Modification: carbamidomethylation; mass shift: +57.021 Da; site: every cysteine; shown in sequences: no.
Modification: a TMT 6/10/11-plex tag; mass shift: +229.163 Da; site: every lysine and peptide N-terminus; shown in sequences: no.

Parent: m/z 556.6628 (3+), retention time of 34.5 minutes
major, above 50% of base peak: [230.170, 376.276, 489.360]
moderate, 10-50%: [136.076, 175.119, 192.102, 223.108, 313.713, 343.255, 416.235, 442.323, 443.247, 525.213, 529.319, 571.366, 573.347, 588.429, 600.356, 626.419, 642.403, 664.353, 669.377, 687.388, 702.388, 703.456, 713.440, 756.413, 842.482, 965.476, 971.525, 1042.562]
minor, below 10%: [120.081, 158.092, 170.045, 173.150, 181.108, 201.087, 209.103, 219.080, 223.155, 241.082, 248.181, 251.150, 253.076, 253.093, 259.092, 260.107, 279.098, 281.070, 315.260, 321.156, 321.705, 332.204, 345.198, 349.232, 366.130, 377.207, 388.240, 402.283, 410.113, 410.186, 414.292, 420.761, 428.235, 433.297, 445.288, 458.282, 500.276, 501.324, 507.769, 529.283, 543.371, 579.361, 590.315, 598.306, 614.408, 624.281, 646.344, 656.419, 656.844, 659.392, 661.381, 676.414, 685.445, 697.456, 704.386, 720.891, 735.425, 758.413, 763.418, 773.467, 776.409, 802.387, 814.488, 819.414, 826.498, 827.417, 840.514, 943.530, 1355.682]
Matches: {"LVEAAEEAHLK": "very strong"}
Modified residues: only the fixed ones; Theoretical neutral mass: 1666.9660 Da; Mass error: +0.4 ppm; Intensity explained: 51%; Cleavages seen: 10 of 10; Taxon: Rattus norvegicus; Stretches of unproven order: none
Peak identities: [(181.108, "int(AH-CO)"), (201.087, "int(EA)"), (209.103, "int(AH)"), (223.155, "int(HL-CO)"), (230.170, "cleaved tag"), (241.082, "int(EE-H2O)"), (251.150, "int(HL)"), (259.092, "int(EE)"), (313.713, "y3^2"), (315.260, "a1"), (343.255, "b1"), (349.232, "y4^2"), (376.276, "y1"), (442.323, "b2"), (489.360, "y2"), (543.371, "a3"), (571.366, "b3"), (590.315, "b9^2"), (614.408, "a4"), (626.419, "y3"), (642.403, "b4"), (685.445, "a5"), (697.456, "y4"), (713.440, "b5"), (814.488, "a6"), (826.498, "y5"), (842.482, "b6"), (943.530, "a7"), (971.525, "b7"), (1042.562, "b8")]

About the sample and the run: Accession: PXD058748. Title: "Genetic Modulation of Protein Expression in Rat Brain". The biological source of the sample is Rattus norvegicus. Sample details: material: whole brain. Enzyme: trypsin. The measurements used Orbitrap Fusion as the mass spectrometer and HCD for fragmentation.